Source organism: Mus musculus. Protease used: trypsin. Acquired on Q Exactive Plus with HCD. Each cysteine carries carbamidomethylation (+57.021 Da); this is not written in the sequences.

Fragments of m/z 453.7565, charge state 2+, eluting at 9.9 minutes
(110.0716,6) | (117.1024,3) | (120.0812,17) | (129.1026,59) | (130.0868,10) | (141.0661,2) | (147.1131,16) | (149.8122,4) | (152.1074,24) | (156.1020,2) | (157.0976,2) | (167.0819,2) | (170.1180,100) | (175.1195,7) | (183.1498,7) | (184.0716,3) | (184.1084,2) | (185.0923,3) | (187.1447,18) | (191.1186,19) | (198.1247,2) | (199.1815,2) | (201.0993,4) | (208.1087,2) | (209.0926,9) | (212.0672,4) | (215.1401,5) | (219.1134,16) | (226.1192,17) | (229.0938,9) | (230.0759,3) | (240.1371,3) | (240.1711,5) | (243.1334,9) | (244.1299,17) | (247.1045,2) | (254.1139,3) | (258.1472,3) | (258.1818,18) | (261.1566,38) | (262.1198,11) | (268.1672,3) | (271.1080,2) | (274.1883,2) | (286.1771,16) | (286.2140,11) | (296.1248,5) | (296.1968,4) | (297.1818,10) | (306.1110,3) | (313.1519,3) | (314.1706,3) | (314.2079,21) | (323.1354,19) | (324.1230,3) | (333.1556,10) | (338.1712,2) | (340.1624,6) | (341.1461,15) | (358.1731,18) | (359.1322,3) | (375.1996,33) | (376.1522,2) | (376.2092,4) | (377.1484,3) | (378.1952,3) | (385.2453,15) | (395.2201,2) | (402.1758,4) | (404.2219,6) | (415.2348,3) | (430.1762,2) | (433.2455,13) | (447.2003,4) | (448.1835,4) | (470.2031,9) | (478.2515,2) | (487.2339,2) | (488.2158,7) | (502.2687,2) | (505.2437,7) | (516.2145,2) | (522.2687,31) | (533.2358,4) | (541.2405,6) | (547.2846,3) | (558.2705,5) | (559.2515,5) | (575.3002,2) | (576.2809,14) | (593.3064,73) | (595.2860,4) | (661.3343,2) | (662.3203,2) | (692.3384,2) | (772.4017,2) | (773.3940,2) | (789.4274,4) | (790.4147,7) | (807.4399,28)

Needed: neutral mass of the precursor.
905.498 Da. Working: subtract the proton mass 1.00728 from the m/z, then multiply by 2.

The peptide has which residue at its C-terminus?
K (lysine).

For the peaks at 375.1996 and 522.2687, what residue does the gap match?
The residue mass of phenylalanine (F) is 147.0684, which matches the gap of 147.0691.

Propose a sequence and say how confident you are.
VK(+86.04)AFNNK - 90%

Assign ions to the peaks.
imm F (120.0812), y1-H2O (129.1026), y1-NH3 (130.0868), y1 (147.1131), y2-NH3 (244.1299), b4-NH3^2 (258.1472), y2 (261.1566), a2 (286.2140), b2-H2O (296.1968), b2-NH3 (297.1818), b2 (314.2079), internal-AFN (333.1556), y3-NH3 (358.1731), y3 (375.1996), b3 (385.2453), y6^2 (404.2219), internal-K(+86.04)AF (433.2455), internal-AFNN (447.2003), y4-NH3 (505.2437), y4 (522.2687), internal-K(+86.04)AFN (547.2846), y5-NH3 (576.2809), y5 (593.3064), y6-NH3 (790.4147), y6 (807.4399)

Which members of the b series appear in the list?
b2 and b3.